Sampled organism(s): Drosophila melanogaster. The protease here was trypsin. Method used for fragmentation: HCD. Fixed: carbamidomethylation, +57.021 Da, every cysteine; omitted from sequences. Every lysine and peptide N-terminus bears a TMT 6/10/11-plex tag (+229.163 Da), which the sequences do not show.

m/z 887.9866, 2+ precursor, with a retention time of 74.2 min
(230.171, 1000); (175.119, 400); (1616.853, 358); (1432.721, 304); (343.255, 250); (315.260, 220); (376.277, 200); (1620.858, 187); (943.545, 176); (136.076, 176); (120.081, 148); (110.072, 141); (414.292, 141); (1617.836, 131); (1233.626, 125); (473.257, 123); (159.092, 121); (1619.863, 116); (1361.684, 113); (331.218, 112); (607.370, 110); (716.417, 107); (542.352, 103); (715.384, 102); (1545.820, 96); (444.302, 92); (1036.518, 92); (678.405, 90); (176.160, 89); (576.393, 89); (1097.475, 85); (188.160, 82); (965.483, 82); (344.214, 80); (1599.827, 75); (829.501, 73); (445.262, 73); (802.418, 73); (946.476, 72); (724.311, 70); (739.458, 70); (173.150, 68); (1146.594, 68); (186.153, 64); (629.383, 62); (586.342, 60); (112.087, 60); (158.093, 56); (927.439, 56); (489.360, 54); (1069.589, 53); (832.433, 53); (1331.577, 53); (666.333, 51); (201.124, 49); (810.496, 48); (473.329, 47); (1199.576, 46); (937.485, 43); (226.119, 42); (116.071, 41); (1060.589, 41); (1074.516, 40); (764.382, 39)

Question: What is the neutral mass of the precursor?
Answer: 1773.959 Da, where the mass equals 2 times (m/z − 1.00728).

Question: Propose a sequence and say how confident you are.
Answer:
1) IAQSSINWSALAER (prob. 99%)

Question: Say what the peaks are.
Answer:
112.087,R-NH3 immonium
158.093,y1-NH3
159.092,W immonium
175.119,y1
230.171,cleaved tag
315.260,a1
343.255,b1
414.292,b2
542.352,b3
629.383,b4
716.417,b5
829.501,b6
832.433,y7
943.545,b7
946.476,y8
1146.594,y10
1233.626,y11
1361.684,y12
1432.721,y13

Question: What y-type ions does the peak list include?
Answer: y1, y7, y8, y10, y11, y12 and y13.